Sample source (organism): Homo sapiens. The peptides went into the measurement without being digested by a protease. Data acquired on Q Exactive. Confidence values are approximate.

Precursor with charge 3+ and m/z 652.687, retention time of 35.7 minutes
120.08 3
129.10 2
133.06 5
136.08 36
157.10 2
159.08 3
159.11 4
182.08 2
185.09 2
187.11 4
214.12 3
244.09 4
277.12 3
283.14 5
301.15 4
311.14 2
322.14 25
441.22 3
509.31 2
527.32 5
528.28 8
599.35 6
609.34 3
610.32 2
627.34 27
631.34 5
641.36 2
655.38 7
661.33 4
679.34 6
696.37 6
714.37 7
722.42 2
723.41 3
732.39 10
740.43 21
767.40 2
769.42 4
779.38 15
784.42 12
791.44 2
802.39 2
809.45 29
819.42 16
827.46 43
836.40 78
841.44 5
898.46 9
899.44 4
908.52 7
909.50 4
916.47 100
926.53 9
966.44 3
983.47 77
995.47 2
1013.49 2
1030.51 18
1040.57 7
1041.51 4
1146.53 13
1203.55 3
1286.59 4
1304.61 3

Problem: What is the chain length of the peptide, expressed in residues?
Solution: Residues: 19.

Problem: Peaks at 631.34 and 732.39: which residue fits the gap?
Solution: The distance between the peaks is 101.05, which fits the residue mass of threonine (T), 101.05.

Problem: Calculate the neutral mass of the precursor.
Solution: Multiplying (m/z − 1.00728) by 3 gives a neutral mass of 1955.039 Da.

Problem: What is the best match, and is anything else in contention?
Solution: SPKNTVISVNPSTKLQEGG
Chance of being right: 0.99
Other contenders: none close

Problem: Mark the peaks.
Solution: {"y2": 133.06, "y6": 631.34, "y7": 732.39, "y8": 819.42, "y9": 916.47, "y10": 1030.51, "b2": 185.09, "b3(2+)": 157.10, "b4(2+)": 214.12, "b5": 528.28, "b6": 627.34, "b7": 740.43, "b8": 827.46, "b9": 926.53, "b10": 1040.57, "y3-H2O": 244.09, "y7-H2O": 714.37, "y8-NH3": 802.39, "y9-H2O": 898.46, "y9-NH3": 899.44, "y10-NH3": 1013.49, "b6-H2O": 609.34, "b6-NH3": 610.32, "b7-H2O": 722.42, "b7-NH3": 723.41, "b8-H2O": 809.45, "b9-H2O": 908.52, "b9-NH3": 909.50, "a6": 599.35, "internal SV-CO": 159.11, "internal SV": 187.11, "internal SVN": 301.15, "internal PSTKL": 527.32}